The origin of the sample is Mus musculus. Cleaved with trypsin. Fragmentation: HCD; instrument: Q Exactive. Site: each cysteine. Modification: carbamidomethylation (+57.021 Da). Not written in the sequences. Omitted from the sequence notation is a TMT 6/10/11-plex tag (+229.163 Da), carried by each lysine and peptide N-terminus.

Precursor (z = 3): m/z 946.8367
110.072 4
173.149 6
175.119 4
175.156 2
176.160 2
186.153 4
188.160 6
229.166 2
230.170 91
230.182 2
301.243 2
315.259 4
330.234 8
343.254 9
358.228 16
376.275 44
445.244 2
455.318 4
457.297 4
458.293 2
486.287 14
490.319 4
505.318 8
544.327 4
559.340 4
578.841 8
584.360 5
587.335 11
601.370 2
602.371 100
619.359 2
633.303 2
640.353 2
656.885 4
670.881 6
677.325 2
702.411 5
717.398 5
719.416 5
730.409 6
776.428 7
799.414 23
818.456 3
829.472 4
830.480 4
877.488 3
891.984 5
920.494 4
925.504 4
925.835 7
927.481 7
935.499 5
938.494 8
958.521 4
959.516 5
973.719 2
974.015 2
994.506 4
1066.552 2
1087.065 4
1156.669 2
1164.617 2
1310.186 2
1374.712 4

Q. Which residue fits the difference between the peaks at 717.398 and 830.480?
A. With a residue mass of 113.084, leucine or isoleucine (L/I) matches the gap of 113.082.

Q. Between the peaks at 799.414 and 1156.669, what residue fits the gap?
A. The match is lysine (K) with a TMT 6/10/11-plex tag: gap 357.255, residue mass 357.258.

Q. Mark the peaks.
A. 376.275 = y1 +K, 505.318 = y2 +E, 602.371 = y3 +P, 717.398 = y4 +D, 830.480 = y5 +I, 358.228 = b1 +Q, 486.287 = b2 +Q, 587.335 = b3 +T, 799.414 = b5 +PD, 1156.669 = b6 +K, 578.841 = b6^2+, 670.881 = b8^2+ +PS, 776.428 = b10^2+ +PN, 584.360 = y3-18, 330.234 = a1, 458.293 = a2, 559.340 = a3, 925.504 = p-64^3+, 455.318 = internal KP, 230.170 = whole tag, 925.835 = p-64^3+ iso1

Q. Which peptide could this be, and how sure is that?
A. QQTPDKPSPNM(ox)FYIDPEK
Confidence: firm, 99%

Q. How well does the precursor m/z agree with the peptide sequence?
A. A theoretical m/z of 946.8365 puts the error at +0.2 ppm.

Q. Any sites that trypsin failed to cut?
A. It has none.

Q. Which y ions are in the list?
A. y1, y2, y3, y4 and y5.

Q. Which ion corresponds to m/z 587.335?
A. m/z 587.335 is labelled b3, which refers to the first 3 residues (QQT), charge 1+.